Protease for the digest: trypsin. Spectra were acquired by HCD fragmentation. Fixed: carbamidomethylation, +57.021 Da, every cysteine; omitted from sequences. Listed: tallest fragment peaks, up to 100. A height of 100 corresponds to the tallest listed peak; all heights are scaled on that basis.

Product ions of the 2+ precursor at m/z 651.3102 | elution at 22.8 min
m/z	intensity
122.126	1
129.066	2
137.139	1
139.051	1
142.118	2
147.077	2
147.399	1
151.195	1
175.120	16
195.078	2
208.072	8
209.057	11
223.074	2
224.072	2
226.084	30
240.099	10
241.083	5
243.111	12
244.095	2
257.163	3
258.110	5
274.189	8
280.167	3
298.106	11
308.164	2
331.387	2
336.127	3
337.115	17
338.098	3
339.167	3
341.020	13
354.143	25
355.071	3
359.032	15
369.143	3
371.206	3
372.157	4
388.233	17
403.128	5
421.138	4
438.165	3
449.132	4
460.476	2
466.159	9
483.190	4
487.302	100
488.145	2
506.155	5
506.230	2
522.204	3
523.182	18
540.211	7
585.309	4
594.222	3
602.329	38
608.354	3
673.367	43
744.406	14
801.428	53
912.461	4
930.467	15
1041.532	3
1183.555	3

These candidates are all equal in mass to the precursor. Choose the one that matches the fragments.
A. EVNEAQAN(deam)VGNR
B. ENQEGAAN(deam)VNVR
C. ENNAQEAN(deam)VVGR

Chosen: B (ENQEGAAN(deam)VNVR).

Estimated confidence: 0.99
Explained peaks: y4 at 487.30; y8 at 801.43; y6 at 673.37; y5 at 602.33; b2-H2O at 226.08; b3-H2O at 354.14; y3 at 388.23; y1 at 175.12; y9 at 930.47; y7 at 744.41; int NQ at 243.11; int QE-H2O at 240.10; y2 at 274.19; b5-H2O at 540.21; int QE at 258.11; y9-H2O at 912.46; b4-H2O at 483.19; b3 at 372.16; y2-NH3 at 257.16; y3-NH3 at 371.21; b2 at 244.10; int GA at 129.07